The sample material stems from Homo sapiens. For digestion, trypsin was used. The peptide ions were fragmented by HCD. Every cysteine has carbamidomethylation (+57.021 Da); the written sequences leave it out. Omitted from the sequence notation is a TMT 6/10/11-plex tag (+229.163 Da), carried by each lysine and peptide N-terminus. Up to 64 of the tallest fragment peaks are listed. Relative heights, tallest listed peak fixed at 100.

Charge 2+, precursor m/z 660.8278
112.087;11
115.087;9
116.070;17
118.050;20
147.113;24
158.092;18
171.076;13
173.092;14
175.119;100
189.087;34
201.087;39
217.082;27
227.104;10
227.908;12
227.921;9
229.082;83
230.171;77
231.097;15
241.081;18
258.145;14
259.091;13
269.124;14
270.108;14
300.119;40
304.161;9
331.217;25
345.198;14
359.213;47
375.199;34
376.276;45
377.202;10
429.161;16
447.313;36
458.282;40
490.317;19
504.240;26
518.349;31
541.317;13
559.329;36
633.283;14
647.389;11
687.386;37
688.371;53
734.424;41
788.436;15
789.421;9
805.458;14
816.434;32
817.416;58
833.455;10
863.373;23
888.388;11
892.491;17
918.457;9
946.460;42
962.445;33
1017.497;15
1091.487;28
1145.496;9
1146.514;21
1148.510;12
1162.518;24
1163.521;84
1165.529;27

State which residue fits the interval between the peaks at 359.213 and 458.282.
The gap amounts to 99.069; the matching residue is valine (V) at residue mass 99.068.

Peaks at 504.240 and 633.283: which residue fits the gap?
A residue mass of 129.043, that of glutamate (E), matches the observed gap of 129.043.

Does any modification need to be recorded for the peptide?
No, none to report.

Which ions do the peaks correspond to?
175.12 -> y1 | 304.16 -> y2 | 375.20 -> y3 | 504.24 -> y4 | 633.28 -> y5 | 863.37 -> y7 | 962.45 -> y8 | 359.21 -> b1 | 458.28 -> b2 | 559.33 -> b3 | 688.37 -> b4 | 817.42 -> b5 | 946.46 -> b6 | 1017.50 -> b7 | 158.09 -> y1-NH3 | 541.32 -> b3-H2O | 331.22 -> a1 | 789.42 -> a5 | 918.46 -> a6 | 112.09 -> imm(R-NH3) | 230.17 -> whole tag

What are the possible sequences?
EVTEEEAER [secure]

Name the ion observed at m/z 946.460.
At m/z 946.460: b6, corresponding to the first 6 residues (EVTEEE), charge 1+.